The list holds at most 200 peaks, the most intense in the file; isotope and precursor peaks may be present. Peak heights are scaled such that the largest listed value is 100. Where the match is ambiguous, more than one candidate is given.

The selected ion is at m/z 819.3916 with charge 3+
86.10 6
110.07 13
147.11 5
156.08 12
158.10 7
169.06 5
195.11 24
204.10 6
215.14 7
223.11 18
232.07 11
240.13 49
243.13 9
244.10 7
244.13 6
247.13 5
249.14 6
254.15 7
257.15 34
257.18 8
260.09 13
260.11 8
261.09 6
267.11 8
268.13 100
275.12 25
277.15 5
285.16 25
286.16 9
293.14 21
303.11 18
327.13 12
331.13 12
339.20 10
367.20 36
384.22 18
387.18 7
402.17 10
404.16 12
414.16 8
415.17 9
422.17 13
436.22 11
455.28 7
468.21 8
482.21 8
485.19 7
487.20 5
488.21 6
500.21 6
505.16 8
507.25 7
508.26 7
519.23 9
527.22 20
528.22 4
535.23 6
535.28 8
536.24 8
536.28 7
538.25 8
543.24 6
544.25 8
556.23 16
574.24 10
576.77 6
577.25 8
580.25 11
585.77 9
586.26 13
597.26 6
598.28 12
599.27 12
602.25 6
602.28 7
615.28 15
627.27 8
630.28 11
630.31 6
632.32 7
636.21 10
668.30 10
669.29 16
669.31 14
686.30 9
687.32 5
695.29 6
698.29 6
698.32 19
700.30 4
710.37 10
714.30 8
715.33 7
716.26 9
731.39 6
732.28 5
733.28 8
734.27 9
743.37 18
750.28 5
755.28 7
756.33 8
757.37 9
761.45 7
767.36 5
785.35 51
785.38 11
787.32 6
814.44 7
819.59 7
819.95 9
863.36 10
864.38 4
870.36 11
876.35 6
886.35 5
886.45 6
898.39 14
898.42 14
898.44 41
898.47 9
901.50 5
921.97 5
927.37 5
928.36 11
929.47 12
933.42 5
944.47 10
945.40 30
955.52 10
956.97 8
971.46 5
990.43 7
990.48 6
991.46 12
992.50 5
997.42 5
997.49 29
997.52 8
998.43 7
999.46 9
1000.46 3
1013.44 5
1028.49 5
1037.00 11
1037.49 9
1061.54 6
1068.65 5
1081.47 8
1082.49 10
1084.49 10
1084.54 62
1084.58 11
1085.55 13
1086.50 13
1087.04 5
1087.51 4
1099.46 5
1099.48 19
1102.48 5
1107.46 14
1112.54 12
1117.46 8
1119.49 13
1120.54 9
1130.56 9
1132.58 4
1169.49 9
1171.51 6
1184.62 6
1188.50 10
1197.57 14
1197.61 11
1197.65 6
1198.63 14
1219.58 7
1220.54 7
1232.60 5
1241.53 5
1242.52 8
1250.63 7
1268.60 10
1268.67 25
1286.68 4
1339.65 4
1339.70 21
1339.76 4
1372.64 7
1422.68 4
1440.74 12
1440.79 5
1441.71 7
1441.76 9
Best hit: [+57.0215]-QVVC[+57.0215]AASDGATAALSVISYLEHH
ID confidence: medium
Precursor neutral mass: 2455.153 Da
Peak labels:
- 268.13: b2-NH3
- 1084.54: y9
- 785.35: y6
- 898.44: y7
- 367.20: b3-NH3
- 945.40: b9
- 1268.67: y11
- 275.12: y2-H2O
- 285.16: b2
- 293.14: y2
- 1339.70: y12
- 527.22: b4-NH3
- 698.32: y5
- 1099.48: b11-H2O
- 303.11: C[+57.0215]AA internal
- 384.22: b3
- 615.28: b5
- 669.31: b6-NH3
- 422.17: y3
- 110.07: imm H
- 260.09: SDG internal
- 1086.50: y21 2+
- 1440.74: y13
- 156.08: y1
- 404.16: y3-H2O
- 1037.00: y20 2+
- 870.36: b8-H2O
- 1197.61: y10
- 928.36: b9-NH3
- 1188.50: b12
- 956.97: y19 2+
- 997.52: y8
- 267.11: EH internal
- 1242.52: b13-NH3
- 756.33: b7-NH3
- 544.25: b4
- 1250.63: y11-H2O
- 998.43: b10-H2O
- 1372.64: b14
- 1171.51: b12-NH3
- 767.36: y6-H2O
- 1241.53: b13-H2O
- 528.22: b4-NH3 iso1

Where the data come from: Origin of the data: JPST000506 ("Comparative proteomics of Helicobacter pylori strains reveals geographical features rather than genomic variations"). Sample conditions: organism: Helicobacter pylori. Digested with trypsin.